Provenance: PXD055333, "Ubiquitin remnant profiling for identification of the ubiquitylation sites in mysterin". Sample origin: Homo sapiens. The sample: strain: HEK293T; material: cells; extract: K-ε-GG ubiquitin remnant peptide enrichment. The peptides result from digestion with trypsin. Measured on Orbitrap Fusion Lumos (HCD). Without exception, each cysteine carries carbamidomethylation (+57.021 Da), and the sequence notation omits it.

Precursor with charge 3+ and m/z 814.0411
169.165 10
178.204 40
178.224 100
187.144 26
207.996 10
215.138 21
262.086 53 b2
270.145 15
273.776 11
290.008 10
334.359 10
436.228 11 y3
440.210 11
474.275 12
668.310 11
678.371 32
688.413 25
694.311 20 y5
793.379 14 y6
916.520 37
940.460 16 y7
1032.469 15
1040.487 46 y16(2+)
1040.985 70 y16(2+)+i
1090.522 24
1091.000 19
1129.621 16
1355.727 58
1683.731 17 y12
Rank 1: TCVPADINK[GG]EEEFVEEFNR
Confidence: 0.90
Competing matches: none in contention
Calculated monoisotopic mass: 2439.1013 Da | Precursor error: +0.1 ppm | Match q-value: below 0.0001 | Species: Homo sapiens | Observed mass: 2439.101 Da | Residues the ladder does not order: T1-C2, P4-I7, N8-E12, F17-R19